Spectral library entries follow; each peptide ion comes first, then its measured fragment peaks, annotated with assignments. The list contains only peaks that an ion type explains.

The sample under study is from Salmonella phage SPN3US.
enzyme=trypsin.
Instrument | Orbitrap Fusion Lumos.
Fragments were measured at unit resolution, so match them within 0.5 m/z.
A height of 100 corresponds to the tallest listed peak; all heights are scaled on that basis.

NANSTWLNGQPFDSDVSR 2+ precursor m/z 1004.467
158.14 18 a2 or y1-NH3
159.06 22 immonium W
169.09 17 b2-NH3
175.20 37 y1
186.13 39 b2
244.16 17 y2-H2O
262.21 19 y2
272.21 27 a3
283.11 21 b3-NH3
300.15 25 b3
361.24 32 y3
370.17 15 b4-NH3
470.20 15 b5-H2O
471.20 19 b5-NH3
554.22 15 y10²⁺
563.23 55 y5
564.21 22 y5 iso1
656.29 14 b6-H2O
678.26 22 y6
922.39 100 y8
940.46 39 b9-H2O
1107.45 36 y10
1221.43 19 y11
Estimated confidence: high, 99%

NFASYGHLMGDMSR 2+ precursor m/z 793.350
110.05 34 immonium H
120.03 30 immonium F
136.07 21 immonium Y
175.06 38 y1
234.10 100 a2
245.17 17 y2-NH3 or b2-NH3
262.13 85 y2 or b2
315.21 32 b3-H2O
333.15 48 b3
393.17 72 y3
402.21 61 b4-H2O
420.16 64 b4
473.64 24 y8²⁺
565.23 35 y5
627.34 19 y11²⁺
663.25 26 y12²⁺ or b12²⁺
696.23 72 y6
809.26 56 y7
946.38 31 y8
1003.31 72 y9
1166.37 24 y10
1253.41 34 y11
Estimated confidence: high, 99%

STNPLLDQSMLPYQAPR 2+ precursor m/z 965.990
136.13 9 immonium Y
171.10 15 b2-H2O
175.11 22 y1
272.19 27 y2
285.06 15 b3-H2O
303.17 12 b3
325.19 25 y3-H2O
343.20 32 y3
382.21 9 b4-H2O
383.18 14 b4-NH3
400.12 19 b4
454.20 9 y4-NH3
471.25 9 y4
485.22 14 a5
496.21 13 b5-NH3
513.27 9 b5
609.29 9 b6-NH3
731.35 100 y6
844.40 28 y7
975.44 14 y8
1062.42 25 y9
1190.55 17 y10
1305.52 12 y11
Estimated confidence: high, 99%

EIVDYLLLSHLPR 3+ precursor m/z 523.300
136.09 37 immonium Y
215.19 100 a2
243.15 19 b2
272.21 34 y2
305.32 14 y5²⁺
361.92 20 y6²⁺
385.23 16 y3
418.51 34 y7²⁺
439.17 10 b4-H2O
474.72 21 y8²⁺
556.59 38 y9²⁺
609.30 62 y5
610.28 25 y5 iso1
614.11 57 y10²⁺
663.61 28 y11²⁺
722.38 61 y6
723.36 32 y6 iso1
835.46 48 y7
836.41 33 y7 iso1
948.52 11 y8
Estimated confidence: high, 99%

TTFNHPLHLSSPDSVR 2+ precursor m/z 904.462
110.13 37 immonium H
120.19 12 immonium F
175.12 35 y1 or a2
185.20 9 b2-H2O
274.15 8 y2
332.22 10 b3-H2O
361.27 51 y3
464.28 11 b4
476.22 7 y4
499.30 12 y9²⁺
556.25 18 y5-NH3
573.28 64 y5
574.24 8 y5 iso1
583.21 12 b5-H2O
601.30 45 b5
604.26 13 y11²⁺
660.40 11 y6
729.83 9 y13²⁺
747.39 34 y7
803.51 13 y14²⁺
811.46 10 b7
860.46 38 y8
895.65 33 prec-H2O²⁺
948.41 13 b8
997.49 36 y9
1110.58 12 y10
1207.64 100 y11
1208.63 18 y11 iso1
Estimated confidence: high, 99%